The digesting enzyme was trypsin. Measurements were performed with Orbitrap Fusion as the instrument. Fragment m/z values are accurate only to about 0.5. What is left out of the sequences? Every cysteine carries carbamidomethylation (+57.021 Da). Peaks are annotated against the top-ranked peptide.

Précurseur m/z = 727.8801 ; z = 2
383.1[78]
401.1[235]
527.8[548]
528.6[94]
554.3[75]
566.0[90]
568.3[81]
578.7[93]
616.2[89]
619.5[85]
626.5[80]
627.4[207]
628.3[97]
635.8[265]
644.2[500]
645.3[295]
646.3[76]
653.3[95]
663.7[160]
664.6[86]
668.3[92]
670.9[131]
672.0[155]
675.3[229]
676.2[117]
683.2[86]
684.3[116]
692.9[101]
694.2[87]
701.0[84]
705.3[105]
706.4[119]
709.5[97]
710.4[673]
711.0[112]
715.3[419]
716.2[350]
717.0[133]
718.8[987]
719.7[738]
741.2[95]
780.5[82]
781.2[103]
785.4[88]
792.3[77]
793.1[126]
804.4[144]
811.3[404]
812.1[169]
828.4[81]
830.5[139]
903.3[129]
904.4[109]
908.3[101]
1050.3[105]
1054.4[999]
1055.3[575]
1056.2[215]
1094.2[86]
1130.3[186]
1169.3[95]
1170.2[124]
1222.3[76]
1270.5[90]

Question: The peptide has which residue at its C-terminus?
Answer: Lysine (K).

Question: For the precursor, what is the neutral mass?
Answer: Multiplying (m/z − 1.00728) by 2 gives a neutral mass of 1453.746 Da.

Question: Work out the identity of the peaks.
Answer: 644.2 y5 | 715.3 y6 +A | 828.4 y7 +I | 1054.4 y9 +PE | 527.8 y9++ | 1270.5 y11 +TD | 635.8 y11++ | 401.1 b4 | 811.3 b8 | 908.3 b9 +P | 383.1 b4-H2O | 718.8 precursor-H2O++ | 812.1 b8 M+1 | 1055.3 y9 M+1

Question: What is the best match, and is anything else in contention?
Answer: LATDPEIAPWVDK
P(correct): 0.99

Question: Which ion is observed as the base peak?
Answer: You are looking at y9 at m/z 1054.4, which corresponds to the last 9 residues (PEIAPWVDK), charge 1+.

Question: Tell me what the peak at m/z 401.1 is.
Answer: That peak, m/z 401.1, is b4: the first 4 residues (LATD), charge 1+.

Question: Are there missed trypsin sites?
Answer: None.